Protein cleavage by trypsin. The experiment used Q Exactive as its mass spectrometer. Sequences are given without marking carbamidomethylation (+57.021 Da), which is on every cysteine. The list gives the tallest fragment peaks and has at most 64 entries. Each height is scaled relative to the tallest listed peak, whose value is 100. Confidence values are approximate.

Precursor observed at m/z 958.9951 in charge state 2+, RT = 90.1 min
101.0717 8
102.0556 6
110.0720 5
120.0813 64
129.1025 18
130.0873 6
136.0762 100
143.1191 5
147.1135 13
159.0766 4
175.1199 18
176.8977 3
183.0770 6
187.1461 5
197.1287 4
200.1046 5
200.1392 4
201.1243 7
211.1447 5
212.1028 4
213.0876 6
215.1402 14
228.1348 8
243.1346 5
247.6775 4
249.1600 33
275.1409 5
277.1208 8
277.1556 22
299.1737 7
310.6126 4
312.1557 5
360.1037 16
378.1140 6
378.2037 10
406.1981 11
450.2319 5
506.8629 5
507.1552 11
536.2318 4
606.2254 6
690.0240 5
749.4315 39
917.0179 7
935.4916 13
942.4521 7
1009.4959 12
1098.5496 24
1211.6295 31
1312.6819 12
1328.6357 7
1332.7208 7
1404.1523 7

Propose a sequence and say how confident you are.
YLEAQTIYADALNIYR (confidence 99%)

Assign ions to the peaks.
136.08 imm Y | 749.43 y6 | 249.16 a2 | 1211.63 y10 | 1098.55 y9 | 277.16 b2 | 175.12 y1 | 215.14 internal TI | 935.49 y8 | 1312.68 y11 | 406.20 b3 | 378.20 a3 | 228.13 internal LN | 101.07 imm Q | 299.17 internal ALN | 102.06 imm E | 200.10 internal AQ | 243.13 internal LE | 200.14 internal LN-CO | 197.13 internal TI-H2O

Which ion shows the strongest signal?
m/z 136.0762 is assigned as imm Y, that is, the immonium ion of tyrosine.

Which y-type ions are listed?
y1, y6, y8, y9, y10 and y11.

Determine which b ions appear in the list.
b2 and b3.